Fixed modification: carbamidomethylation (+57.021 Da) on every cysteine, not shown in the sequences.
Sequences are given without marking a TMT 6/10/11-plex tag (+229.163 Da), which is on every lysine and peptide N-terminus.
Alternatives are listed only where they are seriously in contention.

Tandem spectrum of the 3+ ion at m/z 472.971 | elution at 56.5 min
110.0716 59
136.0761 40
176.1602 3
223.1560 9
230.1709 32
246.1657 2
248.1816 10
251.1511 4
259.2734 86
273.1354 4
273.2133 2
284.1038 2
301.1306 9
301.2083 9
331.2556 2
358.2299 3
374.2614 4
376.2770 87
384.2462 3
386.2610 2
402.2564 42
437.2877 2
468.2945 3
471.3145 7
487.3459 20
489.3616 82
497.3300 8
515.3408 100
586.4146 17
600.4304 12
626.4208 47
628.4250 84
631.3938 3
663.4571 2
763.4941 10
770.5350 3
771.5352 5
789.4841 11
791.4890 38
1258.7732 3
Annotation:
mz,ion
110.0716,imm. H
136.0761,imm. Y
223.1560,int HI-CO
230.1709,cleaved tag
251.1511,int HI
273.1354,int YH-CO
273.2133,a1
301.1306,int YH
301.2083,b1
374.2614,a2
376.2770,y1
384.2462,b2-H2O
402.2564,b2
487.3459,a3
489.3616,y2
497.3300,b3-H2O
515.3408,b3
600.4304,a4
626.4208,y3
628.4250,b4
763.4941,a5
789.4841,y4
791.4890,b5
Top candidate: ATLIYHIK (prob. 99%)
Formula: C62[13C]8H115N13[15N]2O15
Calculated mass: 1415.8906 Da
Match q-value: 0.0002
Source protein: Uncharacterized protein YlyA (ylyA, Q45478)
Position in protein: 45-52
Order not shown by the fragments: none

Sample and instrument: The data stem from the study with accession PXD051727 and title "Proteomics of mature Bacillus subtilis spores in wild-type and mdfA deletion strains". Derived from Bacillus subtilis PY79. Experimental condition: strain: PY79; material: mature spores; extract: high pH reversed-phase peptide fraction; fraction: 7. The peptides result from digestion with trypsin. Measurements were performed with Orbitrap Fusion as the instrument.